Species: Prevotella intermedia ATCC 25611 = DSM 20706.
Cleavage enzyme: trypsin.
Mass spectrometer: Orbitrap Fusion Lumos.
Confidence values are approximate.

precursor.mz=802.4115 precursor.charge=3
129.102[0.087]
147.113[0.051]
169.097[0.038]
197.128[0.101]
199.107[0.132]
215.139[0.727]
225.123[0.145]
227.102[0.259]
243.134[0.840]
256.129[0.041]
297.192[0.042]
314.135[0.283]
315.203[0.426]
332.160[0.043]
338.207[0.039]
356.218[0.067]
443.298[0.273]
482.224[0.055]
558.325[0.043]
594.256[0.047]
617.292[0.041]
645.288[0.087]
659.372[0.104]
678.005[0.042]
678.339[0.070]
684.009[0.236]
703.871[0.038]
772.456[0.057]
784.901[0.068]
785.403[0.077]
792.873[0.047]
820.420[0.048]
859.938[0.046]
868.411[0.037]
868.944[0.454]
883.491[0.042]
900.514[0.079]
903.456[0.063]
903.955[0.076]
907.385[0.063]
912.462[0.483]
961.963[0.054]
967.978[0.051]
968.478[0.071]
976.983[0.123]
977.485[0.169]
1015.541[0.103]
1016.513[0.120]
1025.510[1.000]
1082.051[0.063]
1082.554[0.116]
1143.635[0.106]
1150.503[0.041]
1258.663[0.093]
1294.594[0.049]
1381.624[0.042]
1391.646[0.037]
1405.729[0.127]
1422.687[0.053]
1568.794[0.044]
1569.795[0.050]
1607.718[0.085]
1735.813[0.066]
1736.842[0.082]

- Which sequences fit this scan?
  ELLPESPAYFDKDQLTDKPAK - 0.99

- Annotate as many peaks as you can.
  129.102 y1-18 | 147.113 y1 | 169.097 int. PA | 199.107 int. PE-28 | 215.139 a2 | 225.123 b2-18 | 227.102 int. PE | 243.134 b2 | 256.129 int. SPA | 297.192 y3-18 | 314.135 int. PES | 315.203 y3 | 332.160 int. PAY | 338.207 b3-18 | 356.218 b3 | 443.298 y4 | 482.224 int. PESPA | 558.325 y5 | 594.256 int. PAYFD | 645.288 int. PESPAY | 659.372 y6 | 684.009 y18(3+) | 772.456 y7 | 784.901 y13(2+) | 785.403 y13(2+) 13C | 820.420 y14(2+) | 859.938 y15-18(2+) | 868.944 y15(2+) | 883.491 y8-17 | 900.514 y8 | 903.456 y16-18(2+) | 903.955 y16-17(2+) | 912.462 y16(2+) | 967.978 y17-18(2+) | 968.478 y17-17(2+) | 976.983 y17(2+) | 977.485 y17(2+) 13C | 1015.541 y9 | 1016.513 y18-18(2+) | 1025.510 y18(2+) | 1082.051 y19(2+) | 1082.554 y19(2+) 13C | 1143.635 y10 | 1258.663 y11 | 1405.729 y12 | 1568.794 y13 | 1569.795 y13 13C